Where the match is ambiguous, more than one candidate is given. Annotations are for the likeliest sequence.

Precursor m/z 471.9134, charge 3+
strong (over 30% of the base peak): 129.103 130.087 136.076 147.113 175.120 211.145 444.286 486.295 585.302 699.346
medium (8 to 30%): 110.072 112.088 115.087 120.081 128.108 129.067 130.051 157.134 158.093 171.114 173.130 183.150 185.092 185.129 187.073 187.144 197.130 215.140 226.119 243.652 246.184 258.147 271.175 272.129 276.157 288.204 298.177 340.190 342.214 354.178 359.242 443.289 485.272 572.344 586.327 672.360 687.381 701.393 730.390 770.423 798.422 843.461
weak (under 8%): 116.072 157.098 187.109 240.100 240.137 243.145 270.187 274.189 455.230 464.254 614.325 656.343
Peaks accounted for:
ion	m/z
y1+	147.113
y2+	276.157
y4+	486.295
y4++	243.652
y6+	672.360
b2+	243.145
b4+	485.272
b5+	614.325
y1-H2O+	129.103
y1-NH3+	130.087
y2-H2O+	258.147
b2-NH3+	226.119
b3-H2O+	354.178
a5+	586.327
internal EPL	340.190
Rank 1: NKELEQGEPLEK (99%)
Modifications: none
Chemical formula: C60H100N16O23
Precursor mass error: +2.6 ppm
Intensity explained: 31%
Precursor neutral mass: 1412.718 Da

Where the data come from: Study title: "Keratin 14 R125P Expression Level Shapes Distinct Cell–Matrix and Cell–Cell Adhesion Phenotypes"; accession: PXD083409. The sample comes from Homo sapiens. Conditions of this sample: material: integrin adhesion complexes from keratinocytes; time: 72 h culture; extract: DTBP-crosslinked integrin adhesion complex isolation, in-gel trypsin digestion. The protein sample was treated with trypsin for digestion. What were the spectra measured on? Q Exactive HF.